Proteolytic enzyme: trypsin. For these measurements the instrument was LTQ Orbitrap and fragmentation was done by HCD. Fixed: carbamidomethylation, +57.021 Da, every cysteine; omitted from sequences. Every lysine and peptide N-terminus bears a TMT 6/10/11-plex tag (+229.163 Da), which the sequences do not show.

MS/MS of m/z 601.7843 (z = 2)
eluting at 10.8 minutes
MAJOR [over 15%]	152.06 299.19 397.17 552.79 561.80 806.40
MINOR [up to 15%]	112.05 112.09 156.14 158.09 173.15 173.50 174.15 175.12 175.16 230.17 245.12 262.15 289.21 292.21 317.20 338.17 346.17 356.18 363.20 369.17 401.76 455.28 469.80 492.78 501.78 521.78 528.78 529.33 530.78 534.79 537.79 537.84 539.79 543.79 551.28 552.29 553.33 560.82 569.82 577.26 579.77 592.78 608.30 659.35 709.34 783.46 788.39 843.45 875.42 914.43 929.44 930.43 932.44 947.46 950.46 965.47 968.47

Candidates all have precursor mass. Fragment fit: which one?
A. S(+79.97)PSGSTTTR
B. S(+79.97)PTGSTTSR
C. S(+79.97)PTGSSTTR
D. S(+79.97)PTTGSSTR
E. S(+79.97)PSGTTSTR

The answer is S(+79.97)PTGSTTSR, option B. Ion matches (b and y): 4 for A, 8 for B, 6 for C, 6 for D and 5 for E.

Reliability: near certain, 99%
Labelled peaks: 112.09 -> R-NH3 immonium, 158.09 -> y1-NH3, 175.12 -> y1, 230.17 -> whole tag, 245.12 -> y2-NH3, 262.15 -> y2, 346.17 -> y3-NH3, 363.20 -> y3, 369.17 -> a1, 397.17 -> b1, 551.28 -> y5, 552.79 -> prec-H3PO4^2+, 577.26 -> b3-H2O, 592.78 -> prec-H2O^2+, 608.30 -> y6, 709.34 -> y7, 788.39 -> y8-H2O, 806.40 -> y8, 843.45 -> b7-H3PO4